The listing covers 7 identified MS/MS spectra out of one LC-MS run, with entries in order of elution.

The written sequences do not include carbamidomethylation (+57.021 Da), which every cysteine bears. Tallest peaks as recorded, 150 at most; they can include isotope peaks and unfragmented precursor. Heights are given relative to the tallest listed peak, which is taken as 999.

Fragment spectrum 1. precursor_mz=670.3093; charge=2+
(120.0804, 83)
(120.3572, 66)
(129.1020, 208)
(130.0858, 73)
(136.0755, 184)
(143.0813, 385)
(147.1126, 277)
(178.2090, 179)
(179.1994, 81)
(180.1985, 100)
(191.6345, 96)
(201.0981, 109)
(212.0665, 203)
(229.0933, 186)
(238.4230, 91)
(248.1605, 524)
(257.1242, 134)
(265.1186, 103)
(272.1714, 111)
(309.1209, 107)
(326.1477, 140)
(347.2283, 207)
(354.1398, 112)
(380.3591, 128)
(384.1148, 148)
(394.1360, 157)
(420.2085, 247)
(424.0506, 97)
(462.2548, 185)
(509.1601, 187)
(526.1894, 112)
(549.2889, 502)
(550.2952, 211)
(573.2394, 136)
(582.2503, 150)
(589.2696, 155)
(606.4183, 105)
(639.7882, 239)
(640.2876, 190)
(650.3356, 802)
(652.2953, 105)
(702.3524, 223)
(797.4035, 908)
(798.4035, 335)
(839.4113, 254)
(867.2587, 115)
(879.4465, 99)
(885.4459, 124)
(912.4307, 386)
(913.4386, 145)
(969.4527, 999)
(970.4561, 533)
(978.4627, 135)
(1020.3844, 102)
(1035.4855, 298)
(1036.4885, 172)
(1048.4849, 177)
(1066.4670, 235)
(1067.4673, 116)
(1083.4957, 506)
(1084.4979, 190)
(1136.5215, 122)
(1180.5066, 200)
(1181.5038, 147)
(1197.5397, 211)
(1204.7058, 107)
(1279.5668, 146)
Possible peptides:
1. AANNGDFTSDVTK [99%]
Mass error: -0.8 ppm
Source protein: Dipeptidyl-peptidase (Fjoh_0416, A5FMW8)
Observed mass: 1338.604 Da
Labelled peaks:
| m/z | ion |
|---|---|
| 969.4527 | y9 |
| 797.4035 | y7 |
| 650.3356 | y6 |
| 970.4561 | y9 13C |
| 248.1605 | y2 |
| 1083.4957 | y10 |
| 549.2889 | y5 |
| 912.4307 | y8 |
| 143.0813 | b2 |
| 798.4035 | y7 13C |
| 147.1126 | y1 |
| 1066.4670 | y10-NH3 |
| 1197.5397 | y11 |
| 550.2952 | y5 13C |
| 129.1020 | y1-H2O |
| 347.2283 | y3 |
| 1180.5066 | y11-NH3 |
| 1084.4979 | y10 13C |
| 229.0933 | NN internal |
| 462.2548 | y4 |
| 1181.5038 | y11-NH3 13C |
| 913.4386 | y8 13C |
| 257.1242 | b3 |
| 1067.4673 | y10-NH3 13C |
| 526.1894 | b6-NH3 |
| 354.1398 | b4-NH3 |
| 201.0981 | NN-CO internal |
| 120.0804 | immonium F |
| 130.0858 | y1-NH3 |

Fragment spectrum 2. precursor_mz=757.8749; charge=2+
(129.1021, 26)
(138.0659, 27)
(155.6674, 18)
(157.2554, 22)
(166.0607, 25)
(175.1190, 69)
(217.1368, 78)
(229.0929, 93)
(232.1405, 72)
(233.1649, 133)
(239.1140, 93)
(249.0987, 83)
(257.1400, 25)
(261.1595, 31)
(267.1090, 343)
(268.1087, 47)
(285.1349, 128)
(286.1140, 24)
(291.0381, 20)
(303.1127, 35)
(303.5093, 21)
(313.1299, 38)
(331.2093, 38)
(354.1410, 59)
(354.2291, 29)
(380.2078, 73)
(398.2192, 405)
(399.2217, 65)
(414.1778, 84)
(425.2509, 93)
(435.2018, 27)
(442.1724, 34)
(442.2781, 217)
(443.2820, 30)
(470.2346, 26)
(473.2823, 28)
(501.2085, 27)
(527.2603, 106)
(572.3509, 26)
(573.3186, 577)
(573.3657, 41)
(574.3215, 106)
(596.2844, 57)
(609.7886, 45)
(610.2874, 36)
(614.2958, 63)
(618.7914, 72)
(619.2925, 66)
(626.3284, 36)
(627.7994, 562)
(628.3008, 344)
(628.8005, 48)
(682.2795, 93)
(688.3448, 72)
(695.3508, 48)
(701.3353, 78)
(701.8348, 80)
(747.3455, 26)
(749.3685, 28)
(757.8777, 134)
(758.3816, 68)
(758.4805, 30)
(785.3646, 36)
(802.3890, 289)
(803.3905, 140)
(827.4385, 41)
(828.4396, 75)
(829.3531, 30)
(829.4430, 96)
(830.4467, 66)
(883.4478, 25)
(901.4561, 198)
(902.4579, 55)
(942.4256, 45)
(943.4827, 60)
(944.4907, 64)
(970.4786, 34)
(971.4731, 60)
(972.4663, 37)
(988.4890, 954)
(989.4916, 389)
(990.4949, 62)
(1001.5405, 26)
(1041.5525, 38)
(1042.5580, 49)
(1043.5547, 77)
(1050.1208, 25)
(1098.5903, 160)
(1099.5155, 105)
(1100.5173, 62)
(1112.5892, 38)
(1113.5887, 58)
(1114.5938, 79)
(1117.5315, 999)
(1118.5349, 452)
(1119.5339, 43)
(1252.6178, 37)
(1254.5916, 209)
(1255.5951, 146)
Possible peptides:
1. IFHESVNDMPLGR [99%]
Mass error: +0.3 ppm
Source protein: Thioredoxin peroxidase (Fjoh_2117, A5FI28)
Observed mass: 1513.735 Da
Labelled peaks:
| m/z | ion |
|---|---|
| 1117.5315 | y10 |
| 988.4890 | y9 |
| 573.3186 | y5 |
| 627.7994 | y11^2 |
| 1118.5349 | y10 13C |
| 398.2192 | b3 |
| 989.4916 | y9 13C |
| 628.3008 | y11^2 13C |
| 267.1090 | HE internal |
| 802.3890 | y7 |
| 442.2781 | y4 |
| 1254.5916 | y11 |
| 901.4561 | y8 |
| 1255.5951 | y11 13C |
| 803.3905 | y7 13C |
| 757.8777 | precursor^2 |
| 233.1649 | a2 |
| 285.1349 | FH internal |
| 574.3215 | y5 13C |
| 527.2603 | b4 |
| 1099.5155 | y10-H2O |
| 425.2509 | y4-NH3 |
| 239.1140 | HE-CO internal |
| 414.1778 | FHE internal |
| 249.0987 | HE-H2O internal |
| 701.8348 | y12^2 13C |
| 701.3353 | y12^2 |
| 380.2078 | b3-H2O |
| 688.3448 | y6 |
| 618.7914 | y11-H2O^2 |
| 232.1405 | y2 |
| 175.1190 | y1 |
| 758.3816 | precursor^2 13C |
| 619.2925 | y11-H2O^2 13C |
| 399.2217 | b3 13C |
| 614.2958 | b5 |
| 990.4949 | y9 13C2 |
| 1100.5173 | y10-H2O 13C |
| 354.1410 | HES internal |
| 596.2844 | b5-H2O |
| 902.4579 | y8 13C |
| 628.8005 | y11^2 13C2 |
| 695.3508 | b6-H2O |
| 942.4256 | b8 |
| 1119.5339 | y10 13C2 |
| 785.3646 | y7-NH3 |
| 970.4786 | y9-H2O |
| 261.1595 | b2 |
| 443.2820 | y4 13C |
| 749.3685 | precursor-NH3^2 |
| 501.2085 | FHES internal |
| 883.4478 | y8-H2O |
| 257.1400 | FH-CO internal |

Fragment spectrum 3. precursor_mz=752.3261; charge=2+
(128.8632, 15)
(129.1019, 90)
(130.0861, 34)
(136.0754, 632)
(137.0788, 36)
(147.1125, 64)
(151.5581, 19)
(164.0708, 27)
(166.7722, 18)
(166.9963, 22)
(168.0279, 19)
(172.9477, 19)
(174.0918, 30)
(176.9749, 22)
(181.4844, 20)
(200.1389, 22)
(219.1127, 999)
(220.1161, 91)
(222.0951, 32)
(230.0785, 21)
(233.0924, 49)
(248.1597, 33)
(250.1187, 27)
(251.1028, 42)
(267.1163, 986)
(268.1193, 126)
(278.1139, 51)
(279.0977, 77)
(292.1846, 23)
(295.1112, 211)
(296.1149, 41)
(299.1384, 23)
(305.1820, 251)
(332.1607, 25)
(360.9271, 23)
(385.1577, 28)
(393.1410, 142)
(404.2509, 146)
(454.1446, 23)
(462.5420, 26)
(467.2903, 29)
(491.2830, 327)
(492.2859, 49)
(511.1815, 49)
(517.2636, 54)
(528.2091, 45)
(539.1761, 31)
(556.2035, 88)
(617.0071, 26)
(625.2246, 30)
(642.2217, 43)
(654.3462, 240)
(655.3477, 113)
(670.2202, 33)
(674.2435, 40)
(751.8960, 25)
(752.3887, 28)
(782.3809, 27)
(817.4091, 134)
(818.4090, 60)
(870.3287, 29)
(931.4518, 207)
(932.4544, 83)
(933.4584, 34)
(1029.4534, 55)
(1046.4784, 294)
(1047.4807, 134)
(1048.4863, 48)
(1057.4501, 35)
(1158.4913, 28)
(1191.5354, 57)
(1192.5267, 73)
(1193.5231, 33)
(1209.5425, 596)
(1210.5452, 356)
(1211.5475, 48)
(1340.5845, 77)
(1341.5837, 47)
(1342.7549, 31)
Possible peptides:
1. YMYDNYYSVGTK [99%]
Mass error: -0.8 ppm
Source protein: GldK (gldK, A5FIS8)
Observed mass: 1502.638 Da
Labelled peaks:
| m/z | ion |
|---|---|
| 267.1163 | a2 |
| 136.0754 | immonium Y |
| 1209.5425 | y10 |
| 1210.5452 | y10 13C |
| 491.2830 | y5 |
| 1046.4784 | y9 |
| 305.1820 | y3 |
| 654.3462 | y6 |
| 295.1112 | b2 |
| 931.4518 | y8 |
| 404.2509 | y4 |
| 393.1410 | YDN internal |
| 1047.4807 | y9 13C |
| 817.4091 | y7 |
| 268.1193 | a2 13C |
| 655.3477 | y6 13C |
| 129.1019 | y1-H2O |
| 556.2035 | YDNY internal |
| 932.4544 | y8 13C |
| 279.0977 | YD internal |
| 1340.5845 | y11 |
| 1192.5267 | y10-NH3 |
| 147.1125 | y1 |
| 818.4090 | y7 13C |
| 1191.5354 | y10-H2O |
| 1029.4534 | y9-NH3 |
| 278.1139 | NY internal |
| 492.2859 | y5 13C |
| 233.0924 | YS-H2O internal |
| 1211.5475 | y10 13C2 |
| 1048.4863 | y9 13C2 |
| 1341.5837 | y11 13C |
| 528.2091 | NYYS internal |
| 251.1028 | YS internal |
| 296.1149 | b2 13C |
| 137.0788 | immonium Y 13C |
| 933.4584 | y8 13C2 |
| 130.0861 | y1-NH3 |
| 248.1597 | y2 |
| 1193.5231 | y10-NH3 13C |
| 670.2202 | b5-NH3 |
| 250.1187 | NY-CO internal |
| 230.0785 | DN internal |

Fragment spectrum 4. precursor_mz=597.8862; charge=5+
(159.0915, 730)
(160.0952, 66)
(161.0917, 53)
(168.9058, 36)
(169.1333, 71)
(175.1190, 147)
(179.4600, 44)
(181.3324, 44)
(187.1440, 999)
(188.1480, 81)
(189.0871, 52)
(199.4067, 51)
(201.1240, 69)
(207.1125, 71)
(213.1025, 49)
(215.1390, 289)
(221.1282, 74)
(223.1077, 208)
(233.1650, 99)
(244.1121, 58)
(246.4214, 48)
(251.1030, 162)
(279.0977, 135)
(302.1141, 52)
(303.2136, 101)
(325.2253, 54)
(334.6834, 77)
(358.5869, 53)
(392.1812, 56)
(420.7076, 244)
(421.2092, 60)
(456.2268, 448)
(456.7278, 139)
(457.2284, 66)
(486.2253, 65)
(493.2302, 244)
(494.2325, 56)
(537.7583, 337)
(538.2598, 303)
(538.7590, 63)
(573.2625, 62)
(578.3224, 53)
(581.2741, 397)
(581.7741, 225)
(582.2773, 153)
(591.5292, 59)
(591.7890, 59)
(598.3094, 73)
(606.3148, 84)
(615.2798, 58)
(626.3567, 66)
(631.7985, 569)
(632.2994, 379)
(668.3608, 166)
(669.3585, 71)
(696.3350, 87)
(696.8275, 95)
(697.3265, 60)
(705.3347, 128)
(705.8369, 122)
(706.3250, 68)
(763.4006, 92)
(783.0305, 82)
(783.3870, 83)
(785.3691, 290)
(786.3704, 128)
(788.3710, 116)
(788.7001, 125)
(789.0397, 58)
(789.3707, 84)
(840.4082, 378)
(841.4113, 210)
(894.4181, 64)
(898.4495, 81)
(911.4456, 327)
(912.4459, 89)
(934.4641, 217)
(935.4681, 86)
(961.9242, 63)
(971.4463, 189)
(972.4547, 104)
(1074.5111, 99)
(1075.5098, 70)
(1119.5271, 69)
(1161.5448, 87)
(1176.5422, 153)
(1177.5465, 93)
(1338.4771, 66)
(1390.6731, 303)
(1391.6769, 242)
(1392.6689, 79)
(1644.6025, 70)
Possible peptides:
1. TLYDIPVKDTEDWFTSYAGDNNHKR [99%]
Mass error: +0.2 ppm
Source protein: YD repeat protein (Fjoh_0606, A5FMC0)
Observed mass: 2984.395 Da
Labelled peaks:
| m/z | ion |
|---|---|
| 187.1440 | a2 |
| 159.0915 | immonium W |
| 631.7985 | y11^2 |
| 456.2268 | y8^2 |
| 581.2741 | y10^2 |
| 632.2994 | y11^2 13C |
| 840.4082 | y7 |
| 537.7583 | y9^2 |
| 911.4456 | y8 |
| 1390.6731 | b12 |
| 538.2598 | y9^2 13C |
| 215.1390 | b2 |
| 493.2302 | b4 |
| 420.7076 | y7^2 |
| 1391.6769 | b12 13C |
| 581.7741 | y10^2 13C |
| 841.4113 | y7 13C |
| 223.1077 | SY-CO internal |
| 668.3608 | y5 |
| 251.1030 | SY internal |
| 582.2773 | y10^2 13C2 |
| 175.1190 | y1 |
| 456.7278 | y8^2 13C |
| 279.0977 | YD internal |
| 705.3347 | y12^2 |
| 705.8369 | y12^2 13C |
| 303.2136 | y2 |
| 1074.5111 | y9 |
| 912.4459 | y8 13C |
| 1161.5448 | y10 |
| 606.3148 | b5 |
| 783.3870 | y6 |
| 188.1480 | a2 13C |
| 1392.6689 | b12 13C2 |
| 334.6834 | y5^2 |
| 669.3585 | y5 13C |
| 1075.5098 | y9 13C |
| 160.0952 | immonium W 13C |
| 457.2284 | y8^2 13C2 |
| 894.4181 | y8-NH3 |
| 538.7590 | y9^2 13C2 |
| 961.9242 | y16-H2O^2 |
| 421.2092 | y7^2 13C |
| 494.2325 | b4 13C |
| 392.1812 | LYD internal |
| 325.2253 | PVK internal |
| 161.0917 | TS-CO internal |
| 578.3224 | a5 |
| 189.0871 | TS internal |
| 302.1141 | DW internal |

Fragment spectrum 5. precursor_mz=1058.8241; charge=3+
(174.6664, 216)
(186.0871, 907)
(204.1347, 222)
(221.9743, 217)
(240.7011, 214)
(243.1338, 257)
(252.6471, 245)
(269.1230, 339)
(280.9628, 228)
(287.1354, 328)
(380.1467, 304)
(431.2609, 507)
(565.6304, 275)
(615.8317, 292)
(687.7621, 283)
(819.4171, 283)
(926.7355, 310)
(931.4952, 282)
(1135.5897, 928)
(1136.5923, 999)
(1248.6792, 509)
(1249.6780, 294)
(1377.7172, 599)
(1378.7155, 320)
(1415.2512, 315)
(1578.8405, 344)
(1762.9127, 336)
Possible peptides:
1. GQTYDSGGSGSASGAEANSIELGFYSHIGGLGK [90%]
Mass error: -1.0 ppm
Source protein: Beta-1,3-glucanase-like protein (Fjoh_0200, A5FNI7)
Observed mass: 3173.450 Da
Labelled peaks:
| m/z | ion |
|---|---|
| 1136.5923 | y11 13C |
| 1135.5897 | y11 |
| 186.0871 | b2 |
| 1377.7172 | y13 |
| 1248.6792 | y12 |
| 431.2609 | y5 |
| 269.1230 | b3-H2O |
| 1762.9127 | y17 |
| 287.1354 | b3 |
| 1378.7155 | y13 13C |
| 380.1467 | TYD internal |
| 1249.6780 | y12 13C |
| 615.8317 | y12-H2O^2 |
| 931.4952 | y9 |
| 243.1338 | IE internal |
| 204.1347 | y2 |

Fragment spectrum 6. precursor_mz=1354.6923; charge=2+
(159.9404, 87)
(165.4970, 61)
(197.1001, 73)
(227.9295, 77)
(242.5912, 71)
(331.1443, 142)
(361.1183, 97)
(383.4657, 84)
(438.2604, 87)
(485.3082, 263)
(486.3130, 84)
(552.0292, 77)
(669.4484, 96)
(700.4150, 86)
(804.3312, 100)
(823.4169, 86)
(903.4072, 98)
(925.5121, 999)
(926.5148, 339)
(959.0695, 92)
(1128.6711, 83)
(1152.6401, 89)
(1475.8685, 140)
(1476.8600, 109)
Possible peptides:
1. MAQICEAVENSPLIQVPQNTPQIK [90%]
Mass error: +1.0 ppm
Source protein: Pyruvate kinase (Fjoh_1141, A5FKV1)
Observed mass: 2707.370 Da
Labelled peaks:
| m/z | ion |
|---|---|
| 925.5121 | y8 |
| 926.5148 | y8 13C |
| 485.3082 | y4 |
| 331.1443 | b3 |
| 1475.8685 | y13 |
| 1476.8600 | y13 13C |
| 903.4072 | b8 |
| 361.1183 | CEA internal |
| 1152.6401 | y10 |
| 486.3130 | y4 13C |

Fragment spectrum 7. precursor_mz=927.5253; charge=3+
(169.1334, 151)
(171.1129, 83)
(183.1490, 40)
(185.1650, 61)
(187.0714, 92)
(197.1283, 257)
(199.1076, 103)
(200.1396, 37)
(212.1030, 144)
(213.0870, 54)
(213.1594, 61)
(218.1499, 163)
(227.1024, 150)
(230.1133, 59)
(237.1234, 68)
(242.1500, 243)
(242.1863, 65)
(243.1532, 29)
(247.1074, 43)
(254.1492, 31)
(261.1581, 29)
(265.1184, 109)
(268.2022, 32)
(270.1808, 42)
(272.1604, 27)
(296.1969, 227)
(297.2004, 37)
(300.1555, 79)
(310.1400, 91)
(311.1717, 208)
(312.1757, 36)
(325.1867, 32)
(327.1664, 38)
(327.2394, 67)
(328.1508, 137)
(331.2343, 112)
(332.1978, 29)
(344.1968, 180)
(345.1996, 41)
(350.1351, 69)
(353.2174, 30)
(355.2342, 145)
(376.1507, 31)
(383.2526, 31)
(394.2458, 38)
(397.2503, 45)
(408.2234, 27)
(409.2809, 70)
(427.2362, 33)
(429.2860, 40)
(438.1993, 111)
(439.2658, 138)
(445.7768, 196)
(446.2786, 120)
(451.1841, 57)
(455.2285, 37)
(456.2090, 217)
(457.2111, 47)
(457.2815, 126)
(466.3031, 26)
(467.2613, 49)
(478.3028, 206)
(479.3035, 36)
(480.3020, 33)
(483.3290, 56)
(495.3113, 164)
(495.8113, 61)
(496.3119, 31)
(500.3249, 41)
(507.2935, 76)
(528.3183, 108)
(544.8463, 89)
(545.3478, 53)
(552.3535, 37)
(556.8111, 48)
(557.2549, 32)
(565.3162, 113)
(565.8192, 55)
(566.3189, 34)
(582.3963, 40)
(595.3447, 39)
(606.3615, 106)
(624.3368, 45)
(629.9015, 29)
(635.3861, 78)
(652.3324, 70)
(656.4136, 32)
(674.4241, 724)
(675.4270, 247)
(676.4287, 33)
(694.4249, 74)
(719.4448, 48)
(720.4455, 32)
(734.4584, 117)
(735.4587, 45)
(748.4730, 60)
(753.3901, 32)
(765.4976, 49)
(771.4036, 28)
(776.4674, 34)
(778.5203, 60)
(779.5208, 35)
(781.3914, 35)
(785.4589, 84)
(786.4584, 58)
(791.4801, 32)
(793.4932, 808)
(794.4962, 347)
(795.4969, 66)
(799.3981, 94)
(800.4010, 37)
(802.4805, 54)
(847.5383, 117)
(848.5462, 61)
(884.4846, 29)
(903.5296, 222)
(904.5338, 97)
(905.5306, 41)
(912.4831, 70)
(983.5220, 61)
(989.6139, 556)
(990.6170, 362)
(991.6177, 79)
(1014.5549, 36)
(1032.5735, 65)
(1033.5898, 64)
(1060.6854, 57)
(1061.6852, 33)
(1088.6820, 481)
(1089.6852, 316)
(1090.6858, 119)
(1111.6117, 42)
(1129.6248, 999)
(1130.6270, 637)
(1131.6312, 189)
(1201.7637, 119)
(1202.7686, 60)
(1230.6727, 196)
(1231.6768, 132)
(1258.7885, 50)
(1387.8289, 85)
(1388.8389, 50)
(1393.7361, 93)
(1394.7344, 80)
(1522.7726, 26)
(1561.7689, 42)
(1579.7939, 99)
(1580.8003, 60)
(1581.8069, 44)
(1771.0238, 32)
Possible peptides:
1. AGIIKPNVPVVIGEYTPETQPVFLAK [99%]
Mass error: +0.6 ppm
Source protein: Dihydrofolate synthase/folylpolyglutamate synthase (Fjoh_0461, A5FMS8)
Observed mass: 2779.554 Da
Labelled peaks:
| m/z | ion |
|---|---|
| 1129.6248 | y10 |
| 793.4932 | b8 |
| 674.4241 | y6 |
| 1130.6270 | y10 13C |
| 989.6139 | b10 |
| 1088.6820 | b11 |
| 990.6170 | b10 13C |
| 794.4962 | b8 13C |
| 1089.6852 | b11 13C |
| 197.1283 | VP internal |
| 675.4270 | y6 13C |
| 242.1500 | b3 |
| 296.1969 | VPV internal |
| 903.5296 | y8 |
| 456.2090 | PETQ internal |
| 311.1717 | PNV internal |
| 478.3028 | y4 |
| 445.7768 | b9^2 |
| 1230.6727 | y11 |
| 1131.6312 | y10 13C2 |
| 344.1968 | PVF internal |
| 495.3113 | b10^2 |
| 218.1499 | y2 |
| 169.1334 | VP-CO internal |
| 227.1024 | PE internal |
| 355.2342 | b4 |
| 212.1030 | PN internal |
| 439.2658 | KPNV internal |
| 328.1508 | TPE internal |
| 1231.6768 | y11 13C |
| 457.2815 | PVFL internal |
| 446.2786 | b9^2 13C |
| 1090.6858 | b11 13C2 |
| 1201.7637 | b12 |
| 565.3162 | y10^2 |
| 331.2343 | y3 |
| 265.1184 | YT internal |
| 528.3183 | PVFLA internal |
| 606.3615 | PNVPVV internal |
| 199.1076 | TP internal |
| 1579.7939 | y14 |
| 904.5338 | y8 13C |
| 1393.7361 | y12 |
| 187.0714 | GE internal |
| 310.1400 | TPE-H2O internal |
| 544.8463 | b11^2 |
| 1387.8289 | b14 |
| 785.4589 | y7-NH3 |
| 171.1129 | GI internal |
| 1394.7344 | y12 13C |
| 300.1555 | IGE internal |
| 991.6177 | b10 13C2 |
| 507.2935 | PNVPV internal |
| 694.4249 | b7 |
| 652.3324 | PETQPV internal |
| 409.2809 | PVVI internal |
| 350.1351 | GEY internal |
| 237.1234 | YT-CO internal |
| 327.2394 | a4 |
| 795.4969 | b8 13C2 |
| 242.1863 | IK internal |
| 1032.5735 | y9 |
| 495.8113 | b10^2 13C |
| 213.1594 | VI internal |
| 185.1650 | VI-CO internal |
| 1202.7686 | b12 13C |
| 1580.8003 | y14 13C |
| 230.1133 | TQ internal |
| 786.4584 | y7-NH3 13C |
| 1060.6854 | a11 |
| 451.1841 | GEYT internal |
| 483.3290 | b5 |
| 565.8192 | y10^2 13C |
| 802.4805 | y7 |
| 545.3478 | b11^2 13C |
| 1388.8389 | b14 13C |
| 1258.7885 | b13 |
| 765.4976 | a8 |
| 457.2111 | PETQ internal 13C |
| 397.2503 | b8^2 |
| 1581.8069 | y14 13C2 |
| 247.1074 | YT-H2O internal |
| 1111.6117 | y10-H2O |
| 270.1808 | VIG internal |
| 905.5306 | y8 13C2 |
| 345.1996 | PVF internal 13C |
| 595.3447 | PVVIGE internal |
| 327.1664 | TQP internal |
| 297.2004 | VPV internal 13C |
| 200.1396 | y2-H2O |
| 312.1757 | PNV internal 13C |
| 479.3035 | y4 13C |
| 1014.5549 | y9-H2O |
| 781.3914 | y14-H2O^2 |
| 776.4674 | b8-NH3 |
| 566.3189 | y10^2 13C2 |
| 676.4287 | y6 13C2 |
| 1061.6852 | a11 13C |
| 325.1867 | QPV internal |
| 496.3119 | b10^2 13C2 |
| 629.9015 | b13^2 |
| 243.1532 | b3 13C |
| 261.1581 | FL internal |
| 332.1978 | FLA internal |
| 408.2234 | PNVP internal |
| 466.3031 | b5-NH3 |
| 1522.7726 | y13 |

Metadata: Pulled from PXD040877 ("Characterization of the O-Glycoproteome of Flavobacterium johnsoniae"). Biological source: Flavobacterium johnsoniae UW101. Sample details: strain: UW101; extract: SDS-PAGE gel bands, trypsin digest. Digestion of the proteins employed trypsin. MS/MS acquired on Orbitrap Fusion Lumos.